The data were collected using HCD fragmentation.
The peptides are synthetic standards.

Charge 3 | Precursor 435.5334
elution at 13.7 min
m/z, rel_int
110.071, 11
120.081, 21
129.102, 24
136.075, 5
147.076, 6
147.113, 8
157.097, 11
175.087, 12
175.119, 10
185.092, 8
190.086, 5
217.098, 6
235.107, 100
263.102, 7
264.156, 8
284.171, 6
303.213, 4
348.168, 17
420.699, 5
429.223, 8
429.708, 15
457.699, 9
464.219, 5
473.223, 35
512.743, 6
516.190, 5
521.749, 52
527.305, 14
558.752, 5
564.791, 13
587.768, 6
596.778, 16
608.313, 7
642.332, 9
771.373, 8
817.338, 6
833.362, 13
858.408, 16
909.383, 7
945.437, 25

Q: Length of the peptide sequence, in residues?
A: The peptide is 11 residues long.

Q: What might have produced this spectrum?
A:
- DFPSSEDSHRK (almost certain, 99%)

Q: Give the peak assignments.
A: immonium H = 110.071; immonium F = 120.081; y1-H2O+ = 129.102; y1+ = 147.113; internal PS-CO = 157.097; internal PS = 185.092; a2+ = 235.107; b2+ = 263.102; y4++ = 264.156; y2+ = 303.213; y9+++ = 348.168; y7-H2O++ = 420.699; y7++ = 429.708; y8-H2O++ = 464.219; y8++ = 473.223; y9-H2O++ = 512.743; internal PSSED = 516.190; y9++ = 521.749; y4+ = 527.305; y5+ = 642.332; y6+ = 771.373; y7+ = 858.408; y8+ = 945.437